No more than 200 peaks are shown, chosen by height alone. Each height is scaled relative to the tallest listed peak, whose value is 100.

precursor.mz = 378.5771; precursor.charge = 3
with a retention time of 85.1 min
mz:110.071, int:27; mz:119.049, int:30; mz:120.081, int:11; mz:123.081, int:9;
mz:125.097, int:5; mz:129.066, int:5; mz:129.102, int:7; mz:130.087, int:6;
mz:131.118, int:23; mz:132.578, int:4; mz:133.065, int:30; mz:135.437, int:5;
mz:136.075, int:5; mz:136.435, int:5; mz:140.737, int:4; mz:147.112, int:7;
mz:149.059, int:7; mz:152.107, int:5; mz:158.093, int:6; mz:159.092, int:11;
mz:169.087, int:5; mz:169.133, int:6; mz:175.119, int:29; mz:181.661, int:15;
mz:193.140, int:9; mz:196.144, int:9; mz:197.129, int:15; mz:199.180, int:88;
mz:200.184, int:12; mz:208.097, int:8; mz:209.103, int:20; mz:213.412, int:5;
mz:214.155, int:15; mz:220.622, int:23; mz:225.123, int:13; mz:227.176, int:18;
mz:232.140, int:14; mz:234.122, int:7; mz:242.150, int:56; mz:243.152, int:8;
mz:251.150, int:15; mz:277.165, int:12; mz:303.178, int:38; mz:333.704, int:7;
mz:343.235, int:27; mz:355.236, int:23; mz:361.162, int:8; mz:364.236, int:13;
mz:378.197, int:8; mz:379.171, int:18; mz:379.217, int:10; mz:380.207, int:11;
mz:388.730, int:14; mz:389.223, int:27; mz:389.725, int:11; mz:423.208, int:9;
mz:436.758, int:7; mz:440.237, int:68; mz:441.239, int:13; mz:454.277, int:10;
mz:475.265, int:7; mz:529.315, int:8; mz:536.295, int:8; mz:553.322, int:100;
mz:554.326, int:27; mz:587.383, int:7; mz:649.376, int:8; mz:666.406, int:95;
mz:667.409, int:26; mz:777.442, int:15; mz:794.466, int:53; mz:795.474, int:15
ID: ILLQILHAGR
Chance of being right: 99%
Chemical formula: C52H92N16O12 | Calculated monoisotopic mass: 1132.7081 Da | Intensity explained: 70% | Protein match: Probable NADPH dependent 2,4-dienoyl-CoA reductase FadH (2,4-dienoyl coenzyme A reductase) (4-enoyl-CoA reductase) (fadH, O50431) | Species: Mycobacterium tuberculosis | Stretches of unproven order: none
Annotation: 110.071 imm(H), 129.066 int. AG, 158.093 y1-NH3, 175.119 y1, 199.180 a2, 200.184 a2 isotope, 209.103 int. HA, 214.155 int. LQ-CO, 220.622 y4++, 227.176 b2, 232.140 y2, 242.150 int. LQ, 243.152 int. LQ isotope, 251.150 int. LH, 277.165 y5++, 303.178 y3, 333.704 y6++, 355.236 int. LLQ, 364.236 int. ILH, 389.223 y7-NH3++, 389.725 y7-NH3++ isotope, 423.208 y4-NH3, 440.237 y4, 441.239 y4 isotope, 454.277 y8++, 536.295 y5-NH3, 553.322 y5, 554.326 y5 isotope, 649.376 y6-NH3, 666.406 y6, 667.409 y6 isotope, 777.442 y7-NH3, 794.466 y7, 795.474 y7 isotope

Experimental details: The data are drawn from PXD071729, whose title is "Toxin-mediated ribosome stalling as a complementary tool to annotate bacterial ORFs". Sample organism: Mycobacterium tuberculosis H37Rv. The protein sample was treated with trypsin for digestion. Analysis was carried out on Orbitrap Eclipse.